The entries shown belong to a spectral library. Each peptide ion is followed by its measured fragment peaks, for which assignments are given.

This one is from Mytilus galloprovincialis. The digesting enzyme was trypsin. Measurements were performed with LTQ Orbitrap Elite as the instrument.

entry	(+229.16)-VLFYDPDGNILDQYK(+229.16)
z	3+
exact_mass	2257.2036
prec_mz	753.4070
mass  Relative intensity  ion
105.091  37
120.080  57  imm(F)
136.075  137  imm(Y)
185.092  72  internal-DP-CO
200.140  54
213.087  154  internal-DP
230.170  350  tag ion
251.247  173
255.248  280
255.260  353
257.255  217
259.261  208
259.274  235
261.268  329
270.109  84  internal-PDG
301.244  65  a1
321.119  37
329.238  231  b1
352.215  35
376.275  354  y1
384.151  81  internal-PDGN
418.678  36
433.264  35
442.322  359  b2
457.298  40
517.120  41
539.338  168  y2
573.043  39
589.390  448  b3
595.759  41
600.936  41
650.368  74  y3-NH3
652.056  42
667.398  172  y3
703.133  48
737.850  45
782.424  284  y4
807.012  42
826.495  48
858.382  60
866.472  50
867.481  999  b5
873.943  47
887.067  45
895.506  191  y5
904.798  61
933.191  40
942.455  51
1079.554  82  b7
1156.224  50
1249.208  56
1250.620  107  b9
1253.448  50
1287.647  54
1361.966  53
1490.067  55
1533.621  67
1565.671  67
1582.459  69
1711.323  65
1863.029  63
1889.432  64
1934.351  69
1984.835  74
Confidence: 99%